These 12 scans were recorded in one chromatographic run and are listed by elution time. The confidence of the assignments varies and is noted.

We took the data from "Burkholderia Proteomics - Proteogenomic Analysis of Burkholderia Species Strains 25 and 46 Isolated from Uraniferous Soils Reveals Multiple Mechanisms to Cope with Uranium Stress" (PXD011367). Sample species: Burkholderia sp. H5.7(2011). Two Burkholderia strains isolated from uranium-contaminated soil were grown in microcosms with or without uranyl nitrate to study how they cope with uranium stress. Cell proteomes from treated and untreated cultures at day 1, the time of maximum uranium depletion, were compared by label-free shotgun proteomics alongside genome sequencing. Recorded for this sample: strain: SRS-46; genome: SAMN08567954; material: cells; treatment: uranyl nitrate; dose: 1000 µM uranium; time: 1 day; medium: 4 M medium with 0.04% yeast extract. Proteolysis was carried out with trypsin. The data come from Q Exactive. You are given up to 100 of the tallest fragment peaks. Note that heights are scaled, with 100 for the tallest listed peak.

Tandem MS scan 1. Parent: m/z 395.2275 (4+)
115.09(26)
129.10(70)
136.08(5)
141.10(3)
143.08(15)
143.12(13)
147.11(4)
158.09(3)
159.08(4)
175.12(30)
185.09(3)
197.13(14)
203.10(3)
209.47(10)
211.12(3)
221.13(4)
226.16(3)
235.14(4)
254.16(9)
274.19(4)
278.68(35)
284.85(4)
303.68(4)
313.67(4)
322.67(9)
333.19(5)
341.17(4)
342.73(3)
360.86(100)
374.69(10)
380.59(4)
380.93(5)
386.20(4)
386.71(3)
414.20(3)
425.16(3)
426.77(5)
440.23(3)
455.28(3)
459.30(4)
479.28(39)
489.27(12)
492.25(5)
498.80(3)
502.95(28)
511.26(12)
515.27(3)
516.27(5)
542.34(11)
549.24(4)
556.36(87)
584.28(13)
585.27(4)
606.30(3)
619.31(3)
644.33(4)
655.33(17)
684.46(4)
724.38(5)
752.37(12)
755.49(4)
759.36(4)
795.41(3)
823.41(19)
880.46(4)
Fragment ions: a2 115.09, b2 143.08, y1-NH3 158.09, y1 175.12, internal-KP 226.16, internal-RP 254.16, y5 2+ 278.68, y8 3+ 284.85, y6 2+ 342.73, y8 2+ 426.77, internal-ARPD 440.23, y9 2+ 455.28, y4 459.30, y14 3+ 479.28, y10 2+ 498.80, y15 3+ 502.95, y5 556.36, y6 684.46, y7 755.49, a9 795.41, b9 823.41
Candidate: AAARPDSGPAKPAAK(me)R (probable)
Bond coverage: 10 of 15
Observed mass: 1576.881 Da

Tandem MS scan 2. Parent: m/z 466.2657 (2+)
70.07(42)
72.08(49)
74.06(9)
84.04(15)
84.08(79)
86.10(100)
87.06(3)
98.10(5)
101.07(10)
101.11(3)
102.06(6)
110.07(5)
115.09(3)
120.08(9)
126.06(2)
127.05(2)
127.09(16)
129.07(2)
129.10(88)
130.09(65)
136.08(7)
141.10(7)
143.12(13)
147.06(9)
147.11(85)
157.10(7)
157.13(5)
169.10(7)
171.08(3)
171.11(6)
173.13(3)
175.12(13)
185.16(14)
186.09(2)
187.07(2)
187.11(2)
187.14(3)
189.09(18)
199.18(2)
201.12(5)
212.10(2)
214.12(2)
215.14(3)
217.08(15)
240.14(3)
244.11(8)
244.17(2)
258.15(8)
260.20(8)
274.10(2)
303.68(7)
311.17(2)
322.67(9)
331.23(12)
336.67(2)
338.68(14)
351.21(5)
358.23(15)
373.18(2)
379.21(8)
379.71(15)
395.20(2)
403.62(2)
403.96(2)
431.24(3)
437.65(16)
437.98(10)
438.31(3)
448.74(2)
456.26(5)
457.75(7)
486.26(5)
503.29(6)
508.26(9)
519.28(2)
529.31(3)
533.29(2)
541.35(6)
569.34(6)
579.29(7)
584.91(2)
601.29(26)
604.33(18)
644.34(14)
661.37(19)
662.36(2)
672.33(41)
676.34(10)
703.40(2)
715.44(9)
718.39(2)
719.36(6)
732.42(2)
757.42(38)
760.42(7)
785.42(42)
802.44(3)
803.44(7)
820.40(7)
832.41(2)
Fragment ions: Imm-V 72.08, Imm-T 74.06, Imm-K-NH3 84.08, Imm-L/I 86.10, Imm-K 101.11, y1-H2O 129.10, y1-NH3 130.09, y1 147.11, y2-NH3 201.12, b2-NH3 212.10, internal-GVT-H2O 240.14, internal-GVT 258.15, internal-TGD 274.10, b3-NH3 311.17, y3 331.23, prec-NH3 2+ 457.75, b5 486.26, y5 503.29, b6 601.29, y6 604.33, y7 703.40, a8 757.42, y8 760.42, b8 785.42
Candidate: K(carb)GVTGDLAK (possible); else (carb)-KGVTGDLAK (unlikely)
The doubt is over which residue is modified.
Observed mass: 930.517 Da

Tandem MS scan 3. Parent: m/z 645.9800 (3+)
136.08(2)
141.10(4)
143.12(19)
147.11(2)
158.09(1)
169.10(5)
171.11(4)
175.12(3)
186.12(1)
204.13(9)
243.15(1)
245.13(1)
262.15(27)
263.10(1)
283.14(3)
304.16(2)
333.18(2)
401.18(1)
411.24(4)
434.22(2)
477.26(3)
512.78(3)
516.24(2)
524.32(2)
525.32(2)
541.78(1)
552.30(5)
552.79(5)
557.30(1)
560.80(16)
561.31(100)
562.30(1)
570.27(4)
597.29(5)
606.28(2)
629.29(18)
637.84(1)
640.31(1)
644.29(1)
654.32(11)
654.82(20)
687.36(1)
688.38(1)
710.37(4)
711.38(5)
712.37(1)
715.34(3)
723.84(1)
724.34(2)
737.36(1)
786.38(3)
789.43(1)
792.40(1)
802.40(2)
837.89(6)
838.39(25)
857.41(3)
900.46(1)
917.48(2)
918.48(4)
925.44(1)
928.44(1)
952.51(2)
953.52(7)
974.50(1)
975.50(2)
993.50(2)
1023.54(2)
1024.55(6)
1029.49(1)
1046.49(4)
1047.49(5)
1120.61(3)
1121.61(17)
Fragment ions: -
Candidate: unassigned
Observed mass: 1934.918 Da

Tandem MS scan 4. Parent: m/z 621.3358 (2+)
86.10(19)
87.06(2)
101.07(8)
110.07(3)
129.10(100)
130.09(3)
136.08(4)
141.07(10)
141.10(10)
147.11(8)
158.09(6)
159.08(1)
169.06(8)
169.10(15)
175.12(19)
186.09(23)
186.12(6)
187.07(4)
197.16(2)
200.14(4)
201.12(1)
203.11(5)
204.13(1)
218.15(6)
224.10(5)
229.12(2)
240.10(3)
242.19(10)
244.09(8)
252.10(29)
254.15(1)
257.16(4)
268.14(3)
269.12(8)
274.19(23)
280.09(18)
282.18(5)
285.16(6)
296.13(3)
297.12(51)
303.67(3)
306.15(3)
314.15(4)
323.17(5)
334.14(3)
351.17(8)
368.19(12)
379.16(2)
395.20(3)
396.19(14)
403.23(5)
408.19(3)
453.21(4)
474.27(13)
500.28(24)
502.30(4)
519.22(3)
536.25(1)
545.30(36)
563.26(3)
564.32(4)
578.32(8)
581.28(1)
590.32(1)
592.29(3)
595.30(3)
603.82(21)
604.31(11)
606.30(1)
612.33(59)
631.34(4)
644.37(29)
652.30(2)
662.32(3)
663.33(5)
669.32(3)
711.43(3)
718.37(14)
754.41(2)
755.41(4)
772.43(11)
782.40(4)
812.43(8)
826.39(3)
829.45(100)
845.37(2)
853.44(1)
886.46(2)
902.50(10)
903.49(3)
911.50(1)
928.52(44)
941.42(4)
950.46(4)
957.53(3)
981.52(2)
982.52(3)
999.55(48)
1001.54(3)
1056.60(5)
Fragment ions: Imm-Q 101.07, a1 158.09, y1 175.12, b1 186.09, internal-EV-CO 201.12, internal-EV 229.12, y2-NH3 257.16, y2 274.19, internal-QVG 285.16, b2-H2O 296.13, b2-NH3 297.12, b2 314.15, b3-H2O 395.20, b3-NH3 396.19, y3 403.23, b4-NH3 453.21, y4 474.27, y5 545.30, prec-H2O 2+ 612.33, y6 644.37, y7-NH3 755.41, y7 772.43, y8-NH3 812.43, y8 829.45, y9-NH3 911.50, y9 928.52, b9-H2O 950.46
Candidate: (cam)-QQVGQVAAEVR (possible)
Observed mass: 1240.657 Da

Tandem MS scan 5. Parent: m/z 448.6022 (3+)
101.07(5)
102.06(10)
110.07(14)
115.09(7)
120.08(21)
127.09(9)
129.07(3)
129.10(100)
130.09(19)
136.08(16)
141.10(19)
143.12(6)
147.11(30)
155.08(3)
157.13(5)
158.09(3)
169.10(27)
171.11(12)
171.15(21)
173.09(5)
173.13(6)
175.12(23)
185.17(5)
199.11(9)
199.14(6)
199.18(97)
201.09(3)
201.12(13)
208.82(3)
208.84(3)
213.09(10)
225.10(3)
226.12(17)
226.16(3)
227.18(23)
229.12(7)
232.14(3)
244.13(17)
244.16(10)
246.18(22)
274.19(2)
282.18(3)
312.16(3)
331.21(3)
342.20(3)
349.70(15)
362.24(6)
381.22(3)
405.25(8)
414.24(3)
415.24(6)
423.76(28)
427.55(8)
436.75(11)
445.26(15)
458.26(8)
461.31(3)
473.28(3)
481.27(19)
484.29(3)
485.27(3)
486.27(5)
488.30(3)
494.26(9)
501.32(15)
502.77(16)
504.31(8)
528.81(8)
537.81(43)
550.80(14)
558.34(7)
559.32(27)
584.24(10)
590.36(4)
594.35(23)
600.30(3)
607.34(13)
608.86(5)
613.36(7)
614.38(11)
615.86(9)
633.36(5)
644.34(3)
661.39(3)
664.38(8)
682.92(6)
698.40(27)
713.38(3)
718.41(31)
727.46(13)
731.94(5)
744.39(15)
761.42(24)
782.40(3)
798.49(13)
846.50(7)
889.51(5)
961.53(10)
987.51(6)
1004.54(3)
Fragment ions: Imm-E 102.06, y1-H2O 129.10, y1-NH3 130.09, y1 147.11, a2 199.18, b2 227.18, internal-LID 342.20, y3 362.24, y8-NH3 2+ 436.75, y8 2+ 445.26, y4 461.31, y9-NH3 2+ 494.26, y10-NH3 2+ 550.80, y10 2+ 559.32, y11-NH3 2+ 607.34, y11 2+ 615.86, y6 661.39, y7 718.41, y8 889.51, y9-NH3 987.51, y9 1004.54
Candidate: LLIDK(carb)GAEVSKK (likely); else LLIDKGAEVSK(carb)K (unlikely)
The doubt is over which residue is modified.
Observed mass: 1342.785 Da

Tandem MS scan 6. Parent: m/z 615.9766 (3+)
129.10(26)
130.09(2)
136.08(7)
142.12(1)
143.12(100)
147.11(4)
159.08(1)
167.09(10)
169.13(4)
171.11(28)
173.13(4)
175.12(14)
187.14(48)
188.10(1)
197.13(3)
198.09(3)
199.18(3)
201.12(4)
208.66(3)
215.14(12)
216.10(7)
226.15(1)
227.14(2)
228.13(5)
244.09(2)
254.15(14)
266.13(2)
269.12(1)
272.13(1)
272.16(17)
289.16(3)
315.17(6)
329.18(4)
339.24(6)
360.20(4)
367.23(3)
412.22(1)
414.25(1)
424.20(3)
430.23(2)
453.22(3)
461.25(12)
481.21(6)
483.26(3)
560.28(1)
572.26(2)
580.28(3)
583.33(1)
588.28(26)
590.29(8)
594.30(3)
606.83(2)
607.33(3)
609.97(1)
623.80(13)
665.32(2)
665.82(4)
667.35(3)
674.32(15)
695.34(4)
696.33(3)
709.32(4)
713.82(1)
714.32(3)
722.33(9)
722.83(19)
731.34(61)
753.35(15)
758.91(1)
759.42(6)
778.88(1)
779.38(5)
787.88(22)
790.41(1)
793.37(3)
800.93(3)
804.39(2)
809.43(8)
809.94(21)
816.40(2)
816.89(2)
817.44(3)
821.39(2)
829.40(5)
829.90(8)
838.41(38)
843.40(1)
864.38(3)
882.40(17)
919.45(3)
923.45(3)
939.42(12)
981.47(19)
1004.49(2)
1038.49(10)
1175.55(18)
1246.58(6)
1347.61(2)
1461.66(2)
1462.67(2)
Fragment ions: Imm-Y 136.08, a2 143.12, b2 171.11, y1 175.12, internal-IT-CO 187.14, internal-NT-CO 188.10, internal-IT-H2O 197.13, internal-NT-H2O 198.09, internal-IT 215.14, internal-NT 216.10, internal-IN 228.13, b3-H2O 254.15, internal-AH(cam) 266.13, y2-NH3 272.13, b3 272.16, y2 289.16, internal-TIN 329.18, y3 360.20, b4-H2O 367.23, internal-TINT 430.23, y4 461.25, internal-NTAH(cam) 481.21, y9 2+ 588.28, y5 590.29, prec-H2O 3+ 609.97, y10 2+ 623.80, y11-H2O 2+ 665.32, y11-H2O 2+ isotope 665.82, y11 2+ 674.32, y12-H2O 2+ 722.33, y12-NH3 2+ 722.83, y12 2+ 731.34, y6 753.35, y13-H2O 2+ 778.88, b14 2+ 779.38, y13 2+ 787.88, y14-H2O 2+ 829.40, y14-NH3 2+ 829.90, y14 2+ 838.41, y7-H2O 864.38, y7 882.40, y8 981.47, y9 1175.55, y10 1246.58, y12 1461.66, y12 isotope 1462.67
Candidate: GITINTAH(cam)VEYETANR (likely)
Observed mass: 1844.908 Da

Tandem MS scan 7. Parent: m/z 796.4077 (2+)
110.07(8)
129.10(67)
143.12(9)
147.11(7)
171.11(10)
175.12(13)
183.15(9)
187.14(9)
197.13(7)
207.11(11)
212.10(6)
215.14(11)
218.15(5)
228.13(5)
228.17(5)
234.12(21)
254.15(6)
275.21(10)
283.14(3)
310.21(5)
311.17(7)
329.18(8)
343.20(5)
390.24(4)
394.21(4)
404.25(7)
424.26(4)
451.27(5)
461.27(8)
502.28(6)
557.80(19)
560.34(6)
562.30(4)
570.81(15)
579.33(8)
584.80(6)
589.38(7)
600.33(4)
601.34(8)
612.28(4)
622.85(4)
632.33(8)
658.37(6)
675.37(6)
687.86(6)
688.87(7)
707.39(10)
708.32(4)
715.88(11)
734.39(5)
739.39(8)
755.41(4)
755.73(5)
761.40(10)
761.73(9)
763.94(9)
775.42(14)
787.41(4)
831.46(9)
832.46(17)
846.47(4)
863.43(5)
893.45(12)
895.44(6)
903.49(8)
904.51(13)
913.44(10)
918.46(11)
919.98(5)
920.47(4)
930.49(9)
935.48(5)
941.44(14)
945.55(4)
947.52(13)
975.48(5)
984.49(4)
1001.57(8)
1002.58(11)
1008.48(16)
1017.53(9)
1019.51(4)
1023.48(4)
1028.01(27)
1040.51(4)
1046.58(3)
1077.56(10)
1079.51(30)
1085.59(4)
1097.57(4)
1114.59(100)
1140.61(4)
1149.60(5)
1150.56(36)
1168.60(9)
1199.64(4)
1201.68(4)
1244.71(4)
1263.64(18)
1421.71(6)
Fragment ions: a2 143.12, b2 171.11, y1 175.12, b3 228.13, b4-H2O 311.17, b4 329.18, internal-GTLA 343.20, b5-H2O 424.26, y3 451.27, y5-NH3 562.30, y5 579.33, y11 2+ 632.33, y6 707.39, prec-H2O 2+ 787.41, y7 893.45, y8 1008.48, y9 1079.51, y10 1150.56, y11 1263.64, y13 1421.71
Candidate: AVGTLAADE(cam)QGALYR (likely)
Observed mass: 1590.801 Da

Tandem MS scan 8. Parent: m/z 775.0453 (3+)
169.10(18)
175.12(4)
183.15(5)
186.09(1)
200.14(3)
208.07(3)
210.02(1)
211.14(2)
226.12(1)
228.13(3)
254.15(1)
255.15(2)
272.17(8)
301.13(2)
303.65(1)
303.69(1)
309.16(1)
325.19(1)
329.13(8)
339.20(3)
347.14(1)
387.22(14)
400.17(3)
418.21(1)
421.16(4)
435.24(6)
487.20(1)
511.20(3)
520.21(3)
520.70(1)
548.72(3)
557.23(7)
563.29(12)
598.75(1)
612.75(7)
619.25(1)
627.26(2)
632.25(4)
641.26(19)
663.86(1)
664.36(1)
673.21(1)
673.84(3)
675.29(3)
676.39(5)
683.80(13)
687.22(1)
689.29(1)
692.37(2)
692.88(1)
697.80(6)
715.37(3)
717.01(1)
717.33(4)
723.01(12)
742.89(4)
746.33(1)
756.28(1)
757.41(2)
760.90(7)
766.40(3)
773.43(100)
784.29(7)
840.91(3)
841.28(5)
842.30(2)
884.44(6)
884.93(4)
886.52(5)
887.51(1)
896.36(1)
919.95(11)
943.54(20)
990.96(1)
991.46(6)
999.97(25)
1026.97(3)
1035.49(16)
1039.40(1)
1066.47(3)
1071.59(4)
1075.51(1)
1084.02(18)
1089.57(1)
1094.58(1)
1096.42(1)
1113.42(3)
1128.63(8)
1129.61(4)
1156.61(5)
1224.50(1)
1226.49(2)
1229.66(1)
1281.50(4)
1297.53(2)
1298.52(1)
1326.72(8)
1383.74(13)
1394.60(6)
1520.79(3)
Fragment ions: -
Candidate: no peptide assigned
Observed mass: 2322.114 Da

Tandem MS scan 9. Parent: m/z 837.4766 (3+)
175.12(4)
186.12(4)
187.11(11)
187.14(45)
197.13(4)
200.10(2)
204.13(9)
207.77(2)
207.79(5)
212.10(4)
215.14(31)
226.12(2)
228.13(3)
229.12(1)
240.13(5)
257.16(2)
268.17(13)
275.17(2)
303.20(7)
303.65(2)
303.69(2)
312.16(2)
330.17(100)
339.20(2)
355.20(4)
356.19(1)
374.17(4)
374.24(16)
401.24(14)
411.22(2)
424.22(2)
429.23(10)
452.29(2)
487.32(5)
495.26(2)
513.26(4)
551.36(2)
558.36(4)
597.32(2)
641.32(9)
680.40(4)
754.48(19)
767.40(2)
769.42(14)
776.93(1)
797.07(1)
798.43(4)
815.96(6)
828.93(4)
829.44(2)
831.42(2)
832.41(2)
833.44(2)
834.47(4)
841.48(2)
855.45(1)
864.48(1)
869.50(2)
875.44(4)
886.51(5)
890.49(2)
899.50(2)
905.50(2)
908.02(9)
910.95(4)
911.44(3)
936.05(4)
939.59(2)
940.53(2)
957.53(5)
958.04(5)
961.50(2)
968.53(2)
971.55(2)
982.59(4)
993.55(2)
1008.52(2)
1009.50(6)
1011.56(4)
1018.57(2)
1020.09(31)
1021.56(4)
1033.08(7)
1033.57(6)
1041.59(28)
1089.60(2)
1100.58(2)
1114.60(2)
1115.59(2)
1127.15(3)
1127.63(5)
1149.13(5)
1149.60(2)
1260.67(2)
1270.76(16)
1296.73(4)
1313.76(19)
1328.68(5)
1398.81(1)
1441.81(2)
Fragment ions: y2-H2O 186.12, y2-NH3 187.11, a2 187.14, b2-H2O 197.13, internal-AQ 200.10, y2 204.13, b2 215.14, internal-AVG 228.13, internal-LD 229.12, internal-QK 257.16, internal-VPA 268.17, y3 303.20, b3-H2O 312.16, b3 330.17, internal-PAVS 355.20, internal-SSAQ 374.17, y4 374.24, a4 401.24, b4-H2O 411.22, b4 429.23, internal-PVAIA 452.29, y5 487.32, internal-PAVSSA 513.26, internal-PVAIAV 551.36, y6 558.36, b6 597.32, y8 754.48, y17 2+ 864.48, y18-NH3 2+ 899.50, y18 2+ 908.02, y21-NH3 2+ 1033.08, y21 2+ 1041.59, y13-NH3 1296.73, y13 1313.76
Candidate: TLDVPAVSSAQKPYAGK(carb)PVAIAVGK (likely); else TLDVPAVSSAQK(carb)PYAGKPVAIAVGK (unlikely)
The doubt is over which residue is modified.
Observed mass: 2509.408 Da

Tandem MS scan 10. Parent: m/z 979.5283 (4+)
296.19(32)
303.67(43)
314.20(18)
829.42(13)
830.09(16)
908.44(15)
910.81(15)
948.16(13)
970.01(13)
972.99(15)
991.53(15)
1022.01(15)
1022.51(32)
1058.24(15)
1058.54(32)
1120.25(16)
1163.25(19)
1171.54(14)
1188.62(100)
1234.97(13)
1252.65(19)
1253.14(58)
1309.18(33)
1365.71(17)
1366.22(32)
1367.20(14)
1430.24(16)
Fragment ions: b3-H2O 296.19, b3 314.20, y25 3+ 910.81, y19 2+ 1022.01, y19 2+ isotope 1022.51, y22 2+ 1188.62, y23 2+ 1252.65, y24 2+ 1309.18, y25 2+ 1365.71, y25 2+ isotope 1366.22
Candidate: IVTIEDAAELQLLQPHVVSLETRPENTEGLGGISQR via the M+2 peak (possible)
Observed mass: 3914.084 Da (M+2 peak)

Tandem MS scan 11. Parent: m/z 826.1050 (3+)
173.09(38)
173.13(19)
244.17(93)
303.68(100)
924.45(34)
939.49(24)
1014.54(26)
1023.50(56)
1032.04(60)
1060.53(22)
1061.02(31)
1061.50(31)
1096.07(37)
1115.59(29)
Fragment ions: -
Candidate: not identified
Observed mass: 2475.293 Da

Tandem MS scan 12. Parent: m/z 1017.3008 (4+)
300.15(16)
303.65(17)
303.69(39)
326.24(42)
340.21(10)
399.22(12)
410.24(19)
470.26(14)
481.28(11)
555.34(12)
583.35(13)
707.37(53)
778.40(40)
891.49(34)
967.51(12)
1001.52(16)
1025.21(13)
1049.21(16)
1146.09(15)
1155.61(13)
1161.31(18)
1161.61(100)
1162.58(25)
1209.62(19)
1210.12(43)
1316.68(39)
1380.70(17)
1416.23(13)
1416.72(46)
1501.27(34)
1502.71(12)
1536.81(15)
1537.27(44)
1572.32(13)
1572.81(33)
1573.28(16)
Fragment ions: internal-LAD 300.15, b3 326.24, internal-APQL 410.24, b6 583.35, y7 707.37, y8 778.40, y9 891.49, y18 2+ 967.51, y29 3+ 1001.52, y30 3+ 1025.21, y34 3+ 1161.61, y23 2+ 1210.12, y25 2+ 1316.68, y27 2+ 1416.72, y30 2+ 1537.27, y31 2+ 1572.81
Candidate: VLLADAPQLAAGLAENVEATALN(deam)IAKDYSHILAPATAYGK via the M+1 peak (possible); else VLLADAPQLAAGLAENVEATALNIAKDYSHILAPATAYGK via the M+2 peak (unlikely); else VLLADAPQLAAGLAEN(deam)VEATALNIAKDYSHILAPATAYGK via the M+1 peak (unlikely)
The 1 Da shift has two readings: isotope or deamidation.
Observed mass: 4065.174 Da (M+1 peak)